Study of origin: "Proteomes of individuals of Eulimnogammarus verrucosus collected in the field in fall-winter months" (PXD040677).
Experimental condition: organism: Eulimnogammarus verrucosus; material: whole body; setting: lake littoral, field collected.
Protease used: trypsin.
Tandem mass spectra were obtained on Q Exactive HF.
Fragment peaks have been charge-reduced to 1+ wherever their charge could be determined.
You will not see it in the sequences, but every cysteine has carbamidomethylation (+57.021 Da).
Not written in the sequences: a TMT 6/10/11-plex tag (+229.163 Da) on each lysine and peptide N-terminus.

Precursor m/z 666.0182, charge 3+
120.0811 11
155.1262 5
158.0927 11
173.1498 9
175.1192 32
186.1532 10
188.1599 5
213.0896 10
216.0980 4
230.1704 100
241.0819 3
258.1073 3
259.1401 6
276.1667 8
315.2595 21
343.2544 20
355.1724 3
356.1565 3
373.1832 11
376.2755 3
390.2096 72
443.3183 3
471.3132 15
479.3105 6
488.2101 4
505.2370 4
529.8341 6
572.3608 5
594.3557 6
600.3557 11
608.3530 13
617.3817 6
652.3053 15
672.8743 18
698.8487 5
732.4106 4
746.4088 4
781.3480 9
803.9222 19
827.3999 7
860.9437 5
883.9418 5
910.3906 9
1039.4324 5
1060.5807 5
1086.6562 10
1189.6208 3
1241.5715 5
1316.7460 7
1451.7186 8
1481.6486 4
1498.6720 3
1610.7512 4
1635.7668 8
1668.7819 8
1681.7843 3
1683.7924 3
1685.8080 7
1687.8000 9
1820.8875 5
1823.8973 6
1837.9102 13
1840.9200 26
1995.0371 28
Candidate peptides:
1. IQEKEEEFDNTR (0.99)
Modified residues: only the fixed ones
Calculated monoisotopic mass: 1995.0315 Da
Precursor error: +0.6 ppm
Bonds covered: 11 of 11
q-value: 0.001
Fragment assignments: imm F 120.0811, y1-NH3 158.0927, y1 175.1192, internal-NT 216.0980, tag ion 230.1704, internal-QE 258.1073, y2-NH3 259.1401, y2 276.1667, a1 315.2595, b1 343.2544, y3-NH3 373.1832, y3 390.2096, a2 443.3183, b2 471.3132, b4(2+) 479.3105, y4-NH3 488.2101, y4 505.2370, a3 572.3608, b3 600.3557, b6(2+) 608.3530, y5 652.3053, b7(2+) 672.8743, y9(2+) 698.8487, b8(2+) 746.4088, y6 781.3480, b9(2+) 803.9222, y11(2+) 827.3999, b10(2+) 860.9437, y7 910.3906, y8 1039.4324, b5 1086.6562